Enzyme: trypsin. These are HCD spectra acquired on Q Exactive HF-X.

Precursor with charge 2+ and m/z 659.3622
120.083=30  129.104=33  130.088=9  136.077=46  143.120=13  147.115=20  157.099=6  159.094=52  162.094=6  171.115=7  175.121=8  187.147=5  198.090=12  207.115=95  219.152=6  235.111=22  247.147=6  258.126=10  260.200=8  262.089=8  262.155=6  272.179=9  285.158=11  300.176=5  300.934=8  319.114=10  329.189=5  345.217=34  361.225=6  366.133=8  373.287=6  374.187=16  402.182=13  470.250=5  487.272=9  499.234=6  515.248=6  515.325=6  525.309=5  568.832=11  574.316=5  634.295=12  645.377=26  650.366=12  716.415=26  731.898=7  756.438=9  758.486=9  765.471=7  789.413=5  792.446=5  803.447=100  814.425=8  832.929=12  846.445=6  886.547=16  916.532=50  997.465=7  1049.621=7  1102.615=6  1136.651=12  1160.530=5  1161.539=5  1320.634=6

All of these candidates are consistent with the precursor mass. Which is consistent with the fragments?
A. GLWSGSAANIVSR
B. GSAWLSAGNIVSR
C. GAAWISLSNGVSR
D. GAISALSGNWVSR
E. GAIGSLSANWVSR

Option B.

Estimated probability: 90%
Assignments: 803.447 [y8], 159.094 [immonium W], 916.532 [y9], 645.377 [y6], 716.415 [y7], 374.187 [a4], 402.182 [b4], 198.090 [b3-H2O], 175.121 [y1], 1102.615 [y10], 361.225 [y3], 262.155 [y2], 329.189 [int. LSAG]
Likely interfering peptide: GINM[Oxidation]GAANSILIK [z=2] - 147.115 [y1], 171.115 [b2], 260.200 [y2], 285.158 [b3], 373.287 [y3], 758.486 [y7], 886.547 [y9]